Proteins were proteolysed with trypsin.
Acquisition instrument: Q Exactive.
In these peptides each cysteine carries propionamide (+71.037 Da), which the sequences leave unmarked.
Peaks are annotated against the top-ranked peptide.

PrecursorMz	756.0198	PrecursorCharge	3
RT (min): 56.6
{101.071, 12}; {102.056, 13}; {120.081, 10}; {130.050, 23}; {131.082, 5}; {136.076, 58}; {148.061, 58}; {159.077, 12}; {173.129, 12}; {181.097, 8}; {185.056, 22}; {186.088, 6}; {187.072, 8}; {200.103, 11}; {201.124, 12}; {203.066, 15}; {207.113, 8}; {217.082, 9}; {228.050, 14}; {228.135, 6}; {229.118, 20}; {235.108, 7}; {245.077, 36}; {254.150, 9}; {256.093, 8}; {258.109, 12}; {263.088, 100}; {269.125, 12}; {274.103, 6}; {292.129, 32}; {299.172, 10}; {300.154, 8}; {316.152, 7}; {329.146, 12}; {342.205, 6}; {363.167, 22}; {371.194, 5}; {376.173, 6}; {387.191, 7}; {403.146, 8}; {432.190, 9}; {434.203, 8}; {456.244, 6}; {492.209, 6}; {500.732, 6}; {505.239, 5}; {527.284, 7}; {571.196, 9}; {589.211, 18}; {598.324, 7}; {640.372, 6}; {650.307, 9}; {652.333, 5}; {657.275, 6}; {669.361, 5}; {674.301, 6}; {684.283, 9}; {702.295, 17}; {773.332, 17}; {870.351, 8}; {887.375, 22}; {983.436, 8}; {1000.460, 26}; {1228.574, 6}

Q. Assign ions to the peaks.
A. 148.061 y1 +E, 263.088 y2 +D, 376.173 y3 +I, 159.077 b2 +AS, 274.103 b3 +D, 403.146 b4 +E, 589.211 b6 +GE, 702.295 b7 +L, 773.332 b8 +A, 887.375 b9 +N, 1000.460 b10 +L, 1228.574 b12 +LD, 130.050 y1-18, 245.077 y2-18, 256.093 b3-18, 571.196 b6-18, 684.283 b7-18, 870.351 b9-17, 983.436 b10-17, 131.082 a2, 674.301 a7, 173.129 int SI-28, 185.056 int SD-18, 186.088 int AN, 187.072 int EG, 200.103 int QA, 201.124 int SI, 203.066 int SD, 207.113 int AY-28, 228.135 int NL, 229.118 int LD, 235.108 int AY, 258.109 int DAA, 292.129 int YQ, 299.172 int LAN, 300.154 int GEL, 316.152 int SID, 329.146 int DAAA, 342.205 int LLD, 363.167 int AYQ, 371.194 int GELA, 387.191 int ASID, 434.203 int AAYQ, 456.244 int NLLD, 101.071 imm. Q, 102.056 imm. E, 136.076 imm. Y

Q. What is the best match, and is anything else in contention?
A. ASDEGELANLLDAAAYQASIDE
Confidence: 99%

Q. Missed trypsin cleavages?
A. Zero missed sites.

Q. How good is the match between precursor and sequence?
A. The mass error is +4.0 ppm, as the calculated m/z is 756.0168.